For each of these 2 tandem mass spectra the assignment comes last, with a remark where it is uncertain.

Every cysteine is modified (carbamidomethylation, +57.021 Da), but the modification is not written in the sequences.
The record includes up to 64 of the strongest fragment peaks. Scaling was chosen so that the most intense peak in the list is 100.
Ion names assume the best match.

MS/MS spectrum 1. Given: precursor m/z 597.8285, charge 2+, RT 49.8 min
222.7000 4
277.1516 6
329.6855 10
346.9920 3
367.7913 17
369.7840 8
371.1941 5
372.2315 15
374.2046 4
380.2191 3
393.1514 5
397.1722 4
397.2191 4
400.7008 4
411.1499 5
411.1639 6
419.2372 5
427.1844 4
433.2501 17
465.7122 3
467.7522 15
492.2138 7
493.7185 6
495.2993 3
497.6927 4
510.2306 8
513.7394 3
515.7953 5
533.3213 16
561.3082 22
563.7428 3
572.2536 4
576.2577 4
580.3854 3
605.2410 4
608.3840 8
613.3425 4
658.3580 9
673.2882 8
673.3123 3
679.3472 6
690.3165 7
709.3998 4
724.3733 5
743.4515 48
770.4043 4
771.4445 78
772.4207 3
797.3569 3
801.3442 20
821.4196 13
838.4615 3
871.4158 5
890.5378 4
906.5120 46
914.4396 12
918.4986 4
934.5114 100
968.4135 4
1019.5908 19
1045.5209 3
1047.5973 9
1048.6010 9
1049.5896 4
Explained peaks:
  918.4986 y7
  277.1516 b2
  433.2501 b3
  561.3082 b4
  658.3580 b5
  329.6855 b5^2
  771.4445 b6
  934.5114 b7
  467.7522 b7^2
  1047.5973 b8
  515.7953 b8-17^2
  743.4515 a6
  906.5120 a7
  1019.5908 a8
  374.2046 int(PIY)
  495.2993 int(LRQP)
  1048.6010 b8 iso1
Putative peptide: YLRQPIYLE
Assignment confidence: 0.99

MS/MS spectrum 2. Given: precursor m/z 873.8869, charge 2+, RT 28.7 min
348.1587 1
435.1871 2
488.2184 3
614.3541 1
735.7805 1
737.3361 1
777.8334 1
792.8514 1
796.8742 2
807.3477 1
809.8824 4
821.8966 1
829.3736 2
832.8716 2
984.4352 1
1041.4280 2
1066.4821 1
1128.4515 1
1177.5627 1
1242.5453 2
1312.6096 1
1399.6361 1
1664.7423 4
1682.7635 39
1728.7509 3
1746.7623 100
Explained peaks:
  1041.4280 y8
  1128.4515 y9
  1312.6096 y11
  1399.6361 y12
  348.1587 b3
  435.1871 b4
  488.2184 b5-18
  1746.7623 parent
Putative peptide: M[Oxidation]SLSALSEM[Dioxidation]ARDEMK
Assignment confidence: 0.20
Other contenders: M[Oxidation]SLSALSEMARDEM[Dioxidation]K, probability 0.15; other, probability 0.65

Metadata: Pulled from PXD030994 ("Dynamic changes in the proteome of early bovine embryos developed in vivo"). Sample species: Bos taurus. Embryo pools lysed, reduced, alkylated and Trypsin/LysC digested with PreOmics iST kit; one embryo-equivalent (~300 ng) on Aurora C18 nanoLC column, 120 min gradient, timsTOF Pro DDA-PASEF; spectral counting quantification. Digest: trypsin. MS/MS acquired on timsTOF Pro.